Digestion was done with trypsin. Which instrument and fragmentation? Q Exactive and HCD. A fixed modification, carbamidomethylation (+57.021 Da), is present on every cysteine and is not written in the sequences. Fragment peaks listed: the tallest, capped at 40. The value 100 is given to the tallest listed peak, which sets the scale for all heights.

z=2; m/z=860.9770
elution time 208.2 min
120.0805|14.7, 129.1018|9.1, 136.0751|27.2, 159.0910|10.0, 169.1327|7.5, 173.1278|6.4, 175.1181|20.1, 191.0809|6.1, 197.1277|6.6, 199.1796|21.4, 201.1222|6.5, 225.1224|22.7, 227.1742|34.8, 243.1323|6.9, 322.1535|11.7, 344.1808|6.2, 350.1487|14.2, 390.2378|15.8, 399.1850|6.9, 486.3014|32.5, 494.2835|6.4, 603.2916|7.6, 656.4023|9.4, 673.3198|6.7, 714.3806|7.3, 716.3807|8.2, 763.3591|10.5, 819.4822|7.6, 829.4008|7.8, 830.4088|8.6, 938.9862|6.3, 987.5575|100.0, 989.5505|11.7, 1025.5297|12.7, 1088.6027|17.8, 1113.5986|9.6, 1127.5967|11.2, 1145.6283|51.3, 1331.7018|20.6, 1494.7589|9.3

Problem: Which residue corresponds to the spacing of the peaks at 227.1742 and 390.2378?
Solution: The residue mass of tyrosine (Y) is 163.0633, which matches the gap of 163.0636.

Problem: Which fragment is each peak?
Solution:
  175.12 y1
  486.30 y4
  656.40 y6
  987.56 y9
  494.28 y9 2+
  1088.60 y10
  1145.63 y11
  1331.70 y12
  1494.76 y13
  227.17 b2
  390.24 b3
  716.38 b6-H2O
  199.18 a2
  169.13 int VP-CO
  197.13 int VP
  322.15 int YW-CO
  350.15 int YW
  136.08 imm(Y)
  159.09 imm(W)

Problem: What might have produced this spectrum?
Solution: ILYWGTPAYAVPTLR
Certainty: confident

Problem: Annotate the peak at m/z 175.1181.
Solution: You are looking at y1 at m/z 175.1181, which corresponds to the last residue (R), charge 1+.

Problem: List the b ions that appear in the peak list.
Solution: b2 and b3.

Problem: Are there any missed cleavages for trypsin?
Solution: None were missed.